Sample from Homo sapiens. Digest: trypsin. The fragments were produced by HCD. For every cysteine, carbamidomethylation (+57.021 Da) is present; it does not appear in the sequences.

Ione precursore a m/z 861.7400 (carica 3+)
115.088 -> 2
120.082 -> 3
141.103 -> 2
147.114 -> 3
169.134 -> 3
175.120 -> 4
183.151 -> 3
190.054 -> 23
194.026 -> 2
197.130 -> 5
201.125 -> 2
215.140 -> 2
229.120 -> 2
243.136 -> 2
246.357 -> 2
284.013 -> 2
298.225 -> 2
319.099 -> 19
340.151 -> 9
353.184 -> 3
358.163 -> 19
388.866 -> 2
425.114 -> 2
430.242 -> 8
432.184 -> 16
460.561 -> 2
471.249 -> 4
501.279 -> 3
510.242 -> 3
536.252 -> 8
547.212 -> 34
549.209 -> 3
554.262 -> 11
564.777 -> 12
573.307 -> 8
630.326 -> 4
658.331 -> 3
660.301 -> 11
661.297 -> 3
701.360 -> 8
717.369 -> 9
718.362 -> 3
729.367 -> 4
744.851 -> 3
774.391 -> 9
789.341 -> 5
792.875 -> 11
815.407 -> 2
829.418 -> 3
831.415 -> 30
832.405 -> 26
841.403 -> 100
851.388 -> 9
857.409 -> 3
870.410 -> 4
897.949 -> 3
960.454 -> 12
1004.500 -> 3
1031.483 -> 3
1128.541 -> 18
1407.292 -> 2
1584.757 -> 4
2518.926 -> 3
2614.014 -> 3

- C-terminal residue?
  Arginine, i.e. R.

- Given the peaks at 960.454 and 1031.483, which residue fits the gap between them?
  They sit 71.029 apart, and that matches alanine (A) (residue mass 71.037).

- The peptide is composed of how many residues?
  Residue count: 28.

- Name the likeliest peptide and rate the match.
  [+42.0106]-M[+15.9949]ELDLELPPGTGGSPAEGGGSGGGGGLR, 0.90

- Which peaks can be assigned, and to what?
    175.12 y1
  190.05 b1
  201.13 int. LD-CO
  215.14 int. EL-CO
  229.12 int. LD
  243.14 int. EL
  319.10 b2
  340.15 int. ELD-H2O
  353.18 int. PPGT
  358.16 int. ELD
  432.18 b3
  471.25 int. ELDL
  547.21 b4
  564.78 y14²⁺
  573.31 y7
  660.30 b5
  717.37 y9
  774.39 y10
  789.34 b6
  792.88 y20²⁺
  831.42 y11
  832.41 y21-H2O²⁺
  841.40 y21²⁺
  897.95 y22²⁺
  960.45 y12
  1031.48 y13
  1128.54 y14
  1584.76 y20